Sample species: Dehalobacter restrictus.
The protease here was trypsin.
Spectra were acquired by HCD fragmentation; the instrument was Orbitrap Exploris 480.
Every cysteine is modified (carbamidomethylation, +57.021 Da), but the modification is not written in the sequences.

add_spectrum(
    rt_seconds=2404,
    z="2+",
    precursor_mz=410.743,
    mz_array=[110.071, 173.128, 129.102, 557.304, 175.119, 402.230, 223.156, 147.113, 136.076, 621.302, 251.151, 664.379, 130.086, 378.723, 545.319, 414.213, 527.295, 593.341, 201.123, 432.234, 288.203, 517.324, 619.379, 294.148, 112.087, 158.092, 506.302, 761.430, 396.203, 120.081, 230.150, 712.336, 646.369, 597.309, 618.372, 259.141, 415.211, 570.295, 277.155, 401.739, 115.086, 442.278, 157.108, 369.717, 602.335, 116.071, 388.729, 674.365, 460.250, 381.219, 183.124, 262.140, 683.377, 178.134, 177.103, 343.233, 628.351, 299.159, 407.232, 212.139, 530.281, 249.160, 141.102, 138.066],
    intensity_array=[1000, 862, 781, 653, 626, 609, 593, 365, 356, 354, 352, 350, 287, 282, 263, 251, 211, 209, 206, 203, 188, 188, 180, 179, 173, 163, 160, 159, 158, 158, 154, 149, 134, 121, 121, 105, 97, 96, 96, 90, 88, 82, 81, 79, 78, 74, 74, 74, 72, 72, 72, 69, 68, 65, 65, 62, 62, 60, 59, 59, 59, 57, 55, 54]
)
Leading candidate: RAGFLTR
Est. probability: 0.99
Formula: C36H61N13O9 | Calculated mass: 819.4715 Da | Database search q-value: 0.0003 | Taxon: Dehalobacter restrictus | Observed mass: 819.471 Da
Fragment ions: y1+ at 175.119, precursor-NH3++ at 402.230, y6+ at 664.379, b5+ at 545.319, y5+ at 593.341, b4+ at 432.234, a5+ at 517.324, imm R-NH3 at 112.087, y1-NH3+ at 158.092, imm F at 120.081, b6+ at 646.369, a6+ at 618.372, y2-NH3+ at 259.141, b4-NH3+ at 415.211, precursor-H2O++ at 401.739, y1-H2O+ at 157.108, b6-H2O+ at 628.351